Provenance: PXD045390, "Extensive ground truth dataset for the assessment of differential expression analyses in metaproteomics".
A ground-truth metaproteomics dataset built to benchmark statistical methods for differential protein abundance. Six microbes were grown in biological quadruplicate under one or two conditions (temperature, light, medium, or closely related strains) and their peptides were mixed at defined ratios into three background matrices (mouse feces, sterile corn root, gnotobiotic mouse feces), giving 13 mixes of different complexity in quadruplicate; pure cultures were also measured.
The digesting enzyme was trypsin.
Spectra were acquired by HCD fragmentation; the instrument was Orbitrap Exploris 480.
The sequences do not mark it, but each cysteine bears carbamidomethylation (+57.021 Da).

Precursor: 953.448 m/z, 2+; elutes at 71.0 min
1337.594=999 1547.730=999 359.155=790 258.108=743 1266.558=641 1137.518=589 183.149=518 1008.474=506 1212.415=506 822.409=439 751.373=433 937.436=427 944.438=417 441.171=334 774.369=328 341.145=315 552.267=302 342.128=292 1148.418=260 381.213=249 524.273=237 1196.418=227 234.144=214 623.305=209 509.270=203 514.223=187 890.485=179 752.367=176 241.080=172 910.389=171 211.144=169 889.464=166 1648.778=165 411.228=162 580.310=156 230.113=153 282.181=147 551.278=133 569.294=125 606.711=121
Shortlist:
1. QETPIAEEADAGNAGAFSK (prob. 99%)
PTMs: none
Cleavages seen: 13 of 18
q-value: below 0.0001
Precursor neutral mass: 1904.881 Da
Peak assignments:
183.149  internal PI-CO
211.144  internal PI
230.113  a2
234.144  y2
241.080  b2-NH3
258.108  b2
282.181  internal PIA
341.145  b3-H2O
342.128  b3-NH3
359.155  b3
381.213  y3
509.270  y5
551.278  b5-H2O
552.267  b5-NH3
569.294  b5
580.310  y6
623.305  b6-NH3
751.373  y8
774.369  y16++
822.409  y9
937.436  y10
944.438  p-H2O++
1008.474  y11
1137.518  y12
1266.558  y13
1337.594  y14
1547.730  y16
1648.778  y17